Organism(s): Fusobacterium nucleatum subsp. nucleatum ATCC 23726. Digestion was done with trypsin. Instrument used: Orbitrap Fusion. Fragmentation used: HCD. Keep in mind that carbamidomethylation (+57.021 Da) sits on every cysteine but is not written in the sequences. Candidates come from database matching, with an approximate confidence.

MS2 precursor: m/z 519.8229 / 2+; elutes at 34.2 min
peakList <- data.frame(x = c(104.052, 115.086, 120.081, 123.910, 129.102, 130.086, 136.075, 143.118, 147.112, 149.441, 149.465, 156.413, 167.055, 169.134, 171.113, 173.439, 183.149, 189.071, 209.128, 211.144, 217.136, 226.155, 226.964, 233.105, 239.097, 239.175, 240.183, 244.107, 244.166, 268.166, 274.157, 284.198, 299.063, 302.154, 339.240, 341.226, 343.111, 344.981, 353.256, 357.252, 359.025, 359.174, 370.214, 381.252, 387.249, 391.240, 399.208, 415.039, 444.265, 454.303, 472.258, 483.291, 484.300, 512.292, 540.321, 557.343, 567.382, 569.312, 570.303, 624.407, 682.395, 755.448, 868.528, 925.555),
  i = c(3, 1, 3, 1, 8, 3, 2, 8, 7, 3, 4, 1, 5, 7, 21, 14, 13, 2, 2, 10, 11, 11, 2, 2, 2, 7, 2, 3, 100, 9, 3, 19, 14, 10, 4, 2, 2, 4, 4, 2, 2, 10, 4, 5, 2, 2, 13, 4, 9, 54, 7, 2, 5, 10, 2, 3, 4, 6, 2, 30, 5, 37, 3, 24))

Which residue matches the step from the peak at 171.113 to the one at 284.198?
A gap of 113.085 fits leucine or isoleucine (L/I), residue mass 113.084.

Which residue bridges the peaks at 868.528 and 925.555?
Delta = 57.027; match: glycine (G) (residue mass 57.021).

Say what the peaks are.
y1+	147.112
y2+	244.166
y3+	357.252
y4+	454.303
y5+	567.382
y6+	624.407
y7+	755.448
y8+	868.528
y9+	925.555
b2+	171.113
b3+	284.198
b5+	472.258
b7+	682.395
y1-H2O+	129.102
y1-NH3+	130.086
y2-H2O+	226.155
y3-H2O+	339.240
a2+	143.118
a5+	444.265
int. IP-CO	183.149
int. MG	189.071
int. IP	211.144
int. GIP	268.166
int. GIM	302.154
int. GIMG	359.174
int. GIPI	381.252
int. MGIP	399.208
immonium M	104.052

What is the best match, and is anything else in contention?
IGIMGIPIPK
Match probability: 0.99